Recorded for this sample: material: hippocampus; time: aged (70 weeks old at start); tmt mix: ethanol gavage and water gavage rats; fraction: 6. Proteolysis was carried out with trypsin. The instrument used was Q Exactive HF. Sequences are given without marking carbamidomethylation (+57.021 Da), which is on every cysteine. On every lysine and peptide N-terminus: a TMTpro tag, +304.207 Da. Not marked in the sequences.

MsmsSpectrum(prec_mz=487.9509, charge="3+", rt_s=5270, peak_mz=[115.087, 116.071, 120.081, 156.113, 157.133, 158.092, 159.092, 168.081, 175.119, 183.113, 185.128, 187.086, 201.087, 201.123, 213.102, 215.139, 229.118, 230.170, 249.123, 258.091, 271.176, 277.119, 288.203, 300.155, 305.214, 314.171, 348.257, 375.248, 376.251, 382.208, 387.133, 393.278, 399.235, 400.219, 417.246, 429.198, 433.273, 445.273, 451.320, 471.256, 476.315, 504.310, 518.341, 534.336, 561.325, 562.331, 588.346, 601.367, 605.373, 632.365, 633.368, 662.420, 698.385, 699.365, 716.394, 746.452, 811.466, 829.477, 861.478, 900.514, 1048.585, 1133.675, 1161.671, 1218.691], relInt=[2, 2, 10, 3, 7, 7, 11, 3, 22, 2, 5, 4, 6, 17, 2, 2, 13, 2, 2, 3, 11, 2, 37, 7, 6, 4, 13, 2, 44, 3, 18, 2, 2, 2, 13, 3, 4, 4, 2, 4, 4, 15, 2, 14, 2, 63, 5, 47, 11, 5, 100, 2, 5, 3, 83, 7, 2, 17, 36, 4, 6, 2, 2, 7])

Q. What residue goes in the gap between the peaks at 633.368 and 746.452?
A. Peak-to-peak difference 113.084; matches leucine or isoleucine (L/I), residue mass 113.084.

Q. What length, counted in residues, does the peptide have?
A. Length: 10 residues.

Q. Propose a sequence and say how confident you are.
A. AWALDIAELR
Reliability: firm, 99%

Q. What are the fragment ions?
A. 175.119: y1; 288.203: y2; 417.246: y3; 601.367: y5; 716.394: y6; 829.477: y7; 900.514: y8; 376.251: b1; 562.331: b2; 633.368: b3; 746.452: b4; 861.478: b5; 158.092: y1-NH3; 271.176: y2-NH3; 399.235: y3-H2O; 400.219: y3-NH3; 471.256: y4-NH3; 698.385: y6-H2O; 699.365: y6-NH3; 811.466: y7-H2O; 348.257: a1; 534.336: a2; 605.373: a3; 157.133: int. AL-CO; 185.128: int. AL; 201.087: int. AE; 201.123: int. LD-CO; 229.118: int. LD; 300.155: int. ALD; 314.171: int. IAE; 429.198: int. DIAE; 159.092: imm W; 305.214: whole tag

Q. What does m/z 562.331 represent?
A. Ion: b2. m/z: 562.331. Corresponds to the first 2 residues (AW), charge 1+.

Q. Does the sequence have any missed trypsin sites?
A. Count: 0.

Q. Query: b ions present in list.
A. b1, b2, b3, b4 and b5.

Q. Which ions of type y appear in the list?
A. y1, y2, y3, y5, y6, y7 and y8.